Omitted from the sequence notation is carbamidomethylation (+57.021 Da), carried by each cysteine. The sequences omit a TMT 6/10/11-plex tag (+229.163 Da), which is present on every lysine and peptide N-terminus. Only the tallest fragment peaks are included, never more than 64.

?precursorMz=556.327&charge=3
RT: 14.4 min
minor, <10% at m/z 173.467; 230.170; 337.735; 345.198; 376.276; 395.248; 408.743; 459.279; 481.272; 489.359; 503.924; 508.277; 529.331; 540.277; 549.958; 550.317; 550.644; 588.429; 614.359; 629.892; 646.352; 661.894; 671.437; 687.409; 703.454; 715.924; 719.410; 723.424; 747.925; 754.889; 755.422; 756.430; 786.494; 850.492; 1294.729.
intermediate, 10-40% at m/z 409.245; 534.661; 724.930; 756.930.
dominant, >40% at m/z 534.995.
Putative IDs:
#1 DKDM(+15.99)DVLK, 99%
Mods: oxidation on M4; Chemical formula: C64[13C]12H130N13[15N]3O22S; Theoretical neutral mass: 1665.9580 Da; Matched intensity: 58%; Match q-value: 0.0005; Precursor neutral mass: 1665.959 Da; Order not fixed by the main ion series: K2-D3
Ion assignments:
| m/z | ion |
|---|---|
| 534.995 | p-CH4SO 3+ |
| 409.245 | b3 2+ |
| 588.429 | y3 |
| 540.277 | b5 2+ |
| 786.494 | y5-CH4SO |
| 230.170 | intact tag |
| 489.359 | y2 |
| 376.276 | y1 |
| 629.892 | y7-CH4SO 2+ |
| 703.454 | y4 |
| 850.492 | y5 |
| 345.198 | b1 |
| 646.352 | b7 2+ |
| 661.894 | y7 2+ |

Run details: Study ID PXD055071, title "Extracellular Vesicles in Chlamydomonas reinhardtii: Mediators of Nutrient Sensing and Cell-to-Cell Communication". The sample is from Chlamydomonas reinhardtii. The study examines extracellular vesicles released by the green microalga Chlamydomonas reinhardtii at different growth stages and under nitrogen depletion. EV proteomes were compared across logarithmic growth, nitrogen depletion and plateau (stationary) stage cultures, each in triplicate. Sample conditions: material: extracellular vesicles from culture medium. Proteins were digested with trypsin. For these measurements the instrument was Orbitrap Fusion and fragmentation was done by HCD.